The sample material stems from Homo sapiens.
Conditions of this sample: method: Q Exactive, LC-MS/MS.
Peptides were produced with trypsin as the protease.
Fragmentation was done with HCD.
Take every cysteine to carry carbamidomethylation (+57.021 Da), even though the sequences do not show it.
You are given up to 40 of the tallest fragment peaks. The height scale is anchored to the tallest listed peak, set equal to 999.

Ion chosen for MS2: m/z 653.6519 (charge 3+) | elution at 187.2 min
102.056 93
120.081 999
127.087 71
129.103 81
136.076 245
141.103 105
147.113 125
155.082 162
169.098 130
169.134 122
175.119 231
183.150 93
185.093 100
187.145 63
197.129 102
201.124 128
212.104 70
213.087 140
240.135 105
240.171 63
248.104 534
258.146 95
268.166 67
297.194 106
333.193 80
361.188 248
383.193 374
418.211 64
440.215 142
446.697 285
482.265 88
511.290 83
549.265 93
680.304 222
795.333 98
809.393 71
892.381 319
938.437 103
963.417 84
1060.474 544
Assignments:
- y1+ +R, 175.119
- y5+, 549.265
- y6+ +M, 680.304
- y7+ +D, 795.333
- y8+ +P, 892.381
- y8++, 446.697
- y9+ +A, 963.417
- y10+ +P, 1060.474
- b2+ +(+43.01)-GF, 248.104
- b3+ +I, 361.188
- b4+ +G, 418.211
- a3+, 333.193
- internal GP-CO, 127.087
- internal PA-CO, 141.103
- internal GP, 155.082
- internal PA, 169.098
- internal VP-CO, 169.134
- internal PD-CO, 185.093
- internal VP, 197.129
- internal GPG, 212.104
- internal PD, 213.087
- internal IGP, 268.166
- internal PGID, 383.193
- internal PGIDV, 482.265
- imm E, 102.056
- imm F, 120.081
Candidate: (+43.01)-GFIGPGIDVPAPDMSTGER [0.99]
PTMs: carbamylation on the N-terminus; Monoisotopic mass: 1957.9204 Da; Bonds covered: 10 of 18; Protein match: Glutamate dehydrogenase 1, mitochondrial (GLUD1, P00367); Protein positions: 213-231; Observed mass: 1957.934 Da; Residues the ladder does not order: G1-F2, P5-V9, S15-E18